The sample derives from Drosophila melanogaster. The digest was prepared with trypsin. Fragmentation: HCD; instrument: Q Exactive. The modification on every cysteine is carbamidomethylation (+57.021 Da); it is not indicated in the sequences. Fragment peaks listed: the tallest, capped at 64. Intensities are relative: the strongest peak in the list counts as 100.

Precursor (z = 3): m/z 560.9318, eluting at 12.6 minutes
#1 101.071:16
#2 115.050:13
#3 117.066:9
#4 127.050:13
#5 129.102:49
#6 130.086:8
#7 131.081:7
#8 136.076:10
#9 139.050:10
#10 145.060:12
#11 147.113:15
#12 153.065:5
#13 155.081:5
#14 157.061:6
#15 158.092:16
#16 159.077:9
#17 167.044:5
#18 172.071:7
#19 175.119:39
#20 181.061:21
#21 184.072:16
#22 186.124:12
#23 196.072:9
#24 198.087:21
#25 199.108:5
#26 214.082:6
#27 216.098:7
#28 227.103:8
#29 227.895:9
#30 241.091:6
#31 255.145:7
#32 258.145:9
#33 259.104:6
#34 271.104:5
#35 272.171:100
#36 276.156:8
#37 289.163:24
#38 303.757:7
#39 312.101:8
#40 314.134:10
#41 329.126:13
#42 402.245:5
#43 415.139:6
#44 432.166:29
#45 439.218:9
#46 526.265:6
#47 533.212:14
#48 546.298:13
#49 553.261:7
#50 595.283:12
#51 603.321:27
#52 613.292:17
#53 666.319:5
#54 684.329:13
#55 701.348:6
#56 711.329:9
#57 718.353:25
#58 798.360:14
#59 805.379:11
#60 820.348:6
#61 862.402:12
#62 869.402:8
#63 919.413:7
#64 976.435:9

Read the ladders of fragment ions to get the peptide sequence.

Precursor neutral mass is 1679.774 Da (m/z 560.9318, charge state 3+).

Take water plus a proton (19.018) as the start and read the y series from the C-terminus:
y1 147.113: +128.095 = K
y2 276.156: +129.043 = E
y3 439.218: +163.062 = Y
y4 553.261: +114.043 = N
y6 711.329: +158.068 = a gap that fits A + S, or G + T (order open)
y7 798.360: +87.031 = S
y8 869.402: +71.042 = A
Final y -> MH+: 811.38 = a stretch of undetermined residues

The b series goes from the N-terminus, and its starting value is a proton (1.007):
b? 115.050: +114.043 = maybe N, or G + G
b? 172.071: +57.021 = G
b? 526.265: +354.194 = a stretch of undetermined residues
b? 613.292: +87.027 = S
b? 684.329: +71.037 = A

Given the precursor mass, the b ion at 684.329 and the y ion at 869.402 break bonds that are 128.06 apart: Q

From these steps alone: [114.043]G[354.194]SAQAS[158.068]NYEK.

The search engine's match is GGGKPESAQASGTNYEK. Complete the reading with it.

114.043 Da is GG, whose residues add up to 114.043.
354.194 Da is KPE, whose residues add up to 354.190.
158.068 Da is GT, whose residues add up to 158.069.
Calculated mass 1679.775 Da; observed 1679.774 Da.

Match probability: 99%
Fragment matches: Q immonium at 101.071, b2 at 115.050, y1-H2O at 129.102, y1-NH3 at 130.086, Y immonium at 136.076, y1 at 147.113, b3 at 172.071, y2-H2O at 258.145, y2 at 276.156, y3 at 439.218, b6 at 526.265, y4 at 553.261, b7-H2O at 595.283, b7 at 613.292, b8-H2O at 666.319, b8 at 684.329, y6 at 711.329, y7 at 798.360, y8 at 869.402